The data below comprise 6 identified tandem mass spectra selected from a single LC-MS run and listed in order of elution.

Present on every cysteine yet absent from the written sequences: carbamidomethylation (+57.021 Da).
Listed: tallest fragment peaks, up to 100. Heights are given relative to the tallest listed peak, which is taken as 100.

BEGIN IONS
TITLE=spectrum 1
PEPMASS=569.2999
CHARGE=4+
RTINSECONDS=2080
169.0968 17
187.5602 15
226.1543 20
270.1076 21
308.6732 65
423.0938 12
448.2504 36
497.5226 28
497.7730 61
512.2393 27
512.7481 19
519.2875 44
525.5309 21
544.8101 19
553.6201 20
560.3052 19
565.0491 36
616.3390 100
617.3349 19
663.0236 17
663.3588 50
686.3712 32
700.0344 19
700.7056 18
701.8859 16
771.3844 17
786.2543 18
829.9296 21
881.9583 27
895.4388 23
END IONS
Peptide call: ASEPKEVMGEKKESKPAATTR
Posterior probability: 0.90
Error: +0.9 ppm; Source protein: Mitochondrial inner membrane m-AAA protease component AFG3L2 (AFG3L2, Q9Y4W6); Location: 86-106
Annotation: 448.2504 y4, 519.2875 y5 +A, 616.3390 y6 +P, 308.6732 y6++, 544.8101 y10++, 701.8859 y13++ +GEK, 663.0236 y18+++, 497.5226 y18++++, 829.9296 b15++, 553.6201 b15+++, 270.1076 b3-H2O, 565.0491 parent-NH3++++, 169.0968 int PA, 226.1543 int PK, 497.7730 y18++++ iso1

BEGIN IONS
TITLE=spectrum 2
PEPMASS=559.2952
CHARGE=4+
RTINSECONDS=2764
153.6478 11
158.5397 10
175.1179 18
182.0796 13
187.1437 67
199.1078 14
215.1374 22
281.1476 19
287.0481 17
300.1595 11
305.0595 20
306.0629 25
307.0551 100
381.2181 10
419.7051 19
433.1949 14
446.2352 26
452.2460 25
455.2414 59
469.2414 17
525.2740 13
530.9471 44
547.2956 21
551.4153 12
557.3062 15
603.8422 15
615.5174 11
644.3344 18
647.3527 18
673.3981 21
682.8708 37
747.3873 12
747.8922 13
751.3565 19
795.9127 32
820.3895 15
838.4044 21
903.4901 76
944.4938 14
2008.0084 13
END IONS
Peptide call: GKGGVTGSPEASISGSKGDLKSSK
Posterior probability: 0.90
Error: -1.5 ppm
Annotation: 547.2956 y11++, 603.8422 y12++ +I, 647.3527 y13++ +S, 682.8708 y14++ +A, 747.3873 y15++ +E, 795.9127 y16++ +P, 530.9471 y16+++, 557.3062 b7, 644.3344 b8 +S, 381.2181 b5-H2O, 747.8922 y15++ iso1

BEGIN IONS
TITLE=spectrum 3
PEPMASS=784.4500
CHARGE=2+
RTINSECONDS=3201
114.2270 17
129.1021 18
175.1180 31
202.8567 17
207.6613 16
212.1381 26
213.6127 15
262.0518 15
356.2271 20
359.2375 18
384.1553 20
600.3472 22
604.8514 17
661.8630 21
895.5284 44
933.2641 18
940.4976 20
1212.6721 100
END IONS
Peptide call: KVQPGYPVVPAEKR
Posterior probability: 0.90
Error: -1.8 ppm; Source protein: A-kinase anchor protein 1, mitochondrial (AKAP1, Q92667); Location: 177-190
Annotation: 175.1180 y1 +R, 600.3472 y5, 895.5284 y8 +PVV, 1212.6721 y11 +PGY, 356.2271 b3 +KVQ, 661.8630 y12-H2O++

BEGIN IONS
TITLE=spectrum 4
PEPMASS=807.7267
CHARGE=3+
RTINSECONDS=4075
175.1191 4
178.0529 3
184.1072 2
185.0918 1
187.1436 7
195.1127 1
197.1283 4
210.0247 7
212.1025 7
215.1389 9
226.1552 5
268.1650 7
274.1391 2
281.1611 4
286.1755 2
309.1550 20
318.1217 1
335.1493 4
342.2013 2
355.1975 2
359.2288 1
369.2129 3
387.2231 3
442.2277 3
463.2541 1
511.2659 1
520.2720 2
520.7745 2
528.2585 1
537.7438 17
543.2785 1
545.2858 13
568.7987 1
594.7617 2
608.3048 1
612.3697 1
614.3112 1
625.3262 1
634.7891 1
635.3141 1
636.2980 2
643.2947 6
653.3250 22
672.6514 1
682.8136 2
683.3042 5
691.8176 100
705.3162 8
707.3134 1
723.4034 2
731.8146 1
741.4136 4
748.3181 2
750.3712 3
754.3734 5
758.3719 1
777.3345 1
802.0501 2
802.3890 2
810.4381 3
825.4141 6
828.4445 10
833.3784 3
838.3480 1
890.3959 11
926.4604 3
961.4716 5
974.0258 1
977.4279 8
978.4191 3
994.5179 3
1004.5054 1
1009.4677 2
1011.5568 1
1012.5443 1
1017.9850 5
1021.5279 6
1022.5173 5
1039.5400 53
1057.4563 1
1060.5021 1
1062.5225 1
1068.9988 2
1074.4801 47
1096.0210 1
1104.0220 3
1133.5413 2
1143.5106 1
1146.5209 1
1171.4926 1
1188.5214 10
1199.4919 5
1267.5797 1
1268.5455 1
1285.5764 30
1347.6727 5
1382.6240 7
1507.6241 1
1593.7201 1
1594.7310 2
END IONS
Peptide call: ITATPKESPNPPNPSGQCPICR
Posterior probability: 0.99
Error: +0.3 ppm; Source protein: Large ribosomal subunit protein mL66 (MRPS18A, Q9NVS2); Location: 53-74
Annotation: 175.1191 y1 +R, 335.1493 y2 +C, 545.2858 y4 +PI, 705.3162 y5 +C, 833.3784 y6 +Q, 890.3959 y7 +G, 977.4279 y8 +S, 1074.4801 y9 +P, 537.7438 y9++, 1188.5214 y10 +N, 594.7617 y10++, 1285.5764 y11 +P, 643.2947 y11++, 1382.6240 y12 +P, 691.8176 y12++, 1593.7201 y14 +PN, 1017.9850 y18++, 1104.0220 y20++ +AT, 215.1389 b2 +IT, 286.1755 b3 +A, 387.2231 b4 +T, 612.3697 b6 +PK, 741.4136 b7 +E, 828.4445 b8 +S, 463.2541 b9++ +P, 1039.5400 b10 +N, 520.2720 b10++, 568.7987 b11++ +P, 318.1217 y2-NH3, 528.2585 y4-NH3, 1057.4563 y9-NH3, 1171.4926 y10-NH3, 1268.5455 y11-NH3, 682.8136 y12-H2O++, 683.3042 y12-NH3++, 1009.4677 y18-NH3++, 197.1283 b2-H2O, 268.1650 b3-H2O, 369.2129 b4-H2O, 723.4034 b7-H2O, 810.4381 b8-H2O, 1021.5279 b10-H2O, 1022.5173 b10-NH3, 511.2659 b10-H2O++, 187.1436 a2, 359.2288 a4, 802.0501 parent-NH3+++, 184.1072 int PN-CO, 185.0918 int SP, 195.1127 int PP, 212.1025 int PN, 226.1552 int PK, 274.1391 int TAT, 309.1550 int PNP, 355.1975 int PKE, 442.2277 int PKES, 653.3250 int PKESPN, 520.7745 b10++ iso1, 802.3890 parent-NH3+++ iso1, 1594.7310 y14 iso1

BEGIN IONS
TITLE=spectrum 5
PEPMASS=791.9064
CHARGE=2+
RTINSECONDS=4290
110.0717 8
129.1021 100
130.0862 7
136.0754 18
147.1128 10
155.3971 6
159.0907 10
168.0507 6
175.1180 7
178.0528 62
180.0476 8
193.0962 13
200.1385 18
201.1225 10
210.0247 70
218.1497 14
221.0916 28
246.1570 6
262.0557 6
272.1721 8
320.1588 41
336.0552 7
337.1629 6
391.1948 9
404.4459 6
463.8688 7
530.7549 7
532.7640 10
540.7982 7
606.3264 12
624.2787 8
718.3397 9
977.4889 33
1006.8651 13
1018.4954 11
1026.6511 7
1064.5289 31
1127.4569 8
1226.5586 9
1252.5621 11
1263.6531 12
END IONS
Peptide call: GYVAKSPDEAYAIAK
Posterior probability: 0.99
Error: -3.6 ppm; Source protein: Succinate--CoA ligase [ADP-forming] subunit beta, mitochondrial (SUCLA2, Q9P2R7); Location: 74-88
Annotation: 147.1128 y1 +K, 218.1497 y2 +A, 977.4889 y9, 1064.5289 y10 +S, 532.7640 y10++, 1263.6531 y12 +AK, 221.0916 b2 +GY, 320.1588 b3 +V, 391.1948 b4 +A, 606.3264 b6 +KS, 1018.4954 b10, 1252.5621 b12 +YA, 129.1021 y1-H2O, 130.0862 y1-NH3, 200.1385 y2-H2O, 201.1225 y2-NH3, 193.0962 a2, 136.0754 imm Y

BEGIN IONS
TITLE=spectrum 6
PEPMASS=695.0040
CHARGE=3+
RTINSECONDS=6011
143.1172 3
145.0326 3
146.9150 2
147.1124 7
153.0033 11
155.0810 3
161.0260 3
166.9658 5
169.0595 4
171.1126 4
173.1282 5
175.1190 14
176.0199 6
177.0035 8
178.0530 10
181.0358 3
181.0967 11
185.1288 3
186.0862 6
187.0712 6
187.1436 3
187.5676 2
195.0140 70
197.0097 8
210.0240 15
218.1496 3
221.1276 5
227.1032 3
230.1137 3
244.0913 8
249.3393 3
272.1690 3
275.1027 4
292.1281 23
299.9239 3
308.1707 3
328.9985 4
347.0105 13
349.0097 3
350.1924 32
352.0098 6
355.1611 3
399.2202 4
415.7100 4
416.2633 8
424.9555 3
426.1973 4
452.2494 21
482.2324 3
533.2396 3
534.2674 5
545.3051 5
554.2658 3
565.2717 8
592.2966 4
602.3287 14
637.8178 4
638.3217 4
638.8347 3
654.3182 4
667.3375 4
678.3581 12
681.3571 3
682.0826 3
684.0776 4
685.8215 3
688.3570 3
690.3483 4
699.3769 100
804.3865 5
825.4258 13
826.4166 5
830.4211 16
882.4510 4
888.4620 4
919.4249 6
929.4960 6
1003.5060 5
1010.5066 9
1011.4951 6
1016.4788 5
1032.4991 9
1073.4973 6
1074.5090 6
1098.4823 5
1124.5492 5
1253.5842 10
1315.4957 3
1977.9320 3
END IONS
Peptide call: GLHEQIFGQGGEMPGEAAVR
Posterior probability: 0.99
Error: -2.4 ppm; Source protein: DNA polymerase subunit gamma-1 (POLG, P54098); Location: 82-101
Annotation: 175.1190 y1 +R, 416.2633 y4 +AAV, 545.3051 y5 +E, 602.3287 y6 +G, 699.3769 y7 +P, 350.1924 y7++, 830.4211 y8 +M, 415.7100 y8++, 1016.4788 y10 +GE, 1073.4973 y11 +G, 171.1126 b2 +GL, 308.1707 b3 +H, 565.2717 b5 +EQ, 678.3581 b6 +I, 825.4258 b7 +F, 882.4510 b8 +G, 1010.5066 b9 +Q, 534.2674 b10++ +G, 1124.5492 b11 +G, 1253.5842 b12 +E, 681.3571 y7-H2O, 554.2658 b11-NH3++, 143.1172 a2, 155.0810 int PG, 169.0595 int GE-H2O, 186.0862 int GQ, 187.0712 int GE, 244.0913 int GGE, 355.1611 int PGEA, 426.1973 int PGEAA, 1074.5090 y11 iso1

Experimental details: Species in the dataset: Homo sapiens and Mus musculus. Peptides were produced with trypsin as the protease. Tandem mass spectra were obtained on Q Exactive.